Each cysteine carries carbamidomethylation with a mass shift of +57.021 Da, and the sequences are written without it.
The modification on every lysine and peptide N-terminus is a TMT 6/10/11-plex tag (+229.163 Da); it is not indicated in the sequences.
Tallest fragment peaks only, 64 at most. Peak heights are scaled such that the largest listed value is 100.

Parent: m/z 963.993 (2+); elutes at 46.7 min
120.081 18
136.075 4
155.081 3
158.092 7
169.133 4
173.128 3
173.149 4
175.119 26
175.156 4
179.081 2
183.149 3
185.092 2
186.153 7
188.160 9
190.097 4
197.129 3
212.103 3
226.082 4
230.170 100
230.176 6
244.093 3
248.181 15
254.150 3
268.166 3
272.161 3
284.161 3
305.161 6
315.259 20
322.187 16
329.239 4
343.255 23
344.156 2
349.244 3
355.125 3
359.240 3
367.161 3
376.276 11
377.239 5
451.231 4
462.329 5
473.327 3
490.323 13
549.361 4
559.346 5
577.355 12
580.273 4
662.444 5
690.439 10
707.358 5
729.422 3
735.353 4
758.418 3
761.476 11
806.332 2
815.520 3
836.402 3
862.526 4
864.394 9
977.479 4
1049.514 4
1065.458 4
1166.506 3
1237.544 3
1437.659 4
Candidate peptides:
1) LFSLATGGQNEEEFR | 99%
Formula: C82[13C]4H132N21[15N]O28; Bond coverage: 10 of 14; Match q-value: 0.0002; Protein's organism: Rattus norvegicus; Neutral mass: 1925.971 Da
Fragment assignments: 120.081 immonium F, 158.092 y1-NH3, 175.119 y1, 226.082 int(NE-H2O), 230.170 whole tag, 244.093 int(NE), 254.150 int(SLA-H2O), 272.161 int(SLA), 305.161 y2-NH3, 315.259 a1, 322.187 y2, 343.255 b1, 344.156 int(TGGQ), 451.231 y3, 462.329 a2, 490.323 b2, 549.361 a3, 559.346 b3-H2O, 577.355 b3, 580.273 y4, 662.444 a4, 690.439 b4, 761.476 b5, 806.332 y6-NH3, 862.526 b6, 1065.458 y9, 1166.506 y10, 1237.544 y11, 1437.659 y13

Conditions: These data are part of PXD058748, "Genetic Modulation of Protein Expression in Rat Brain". Sample origin: Rattus norvegicus. Sample conditions: material: whole brain. Digestion: trypsin. Fragment spectra were generated by HCD and measured on Orbitrap Fusion.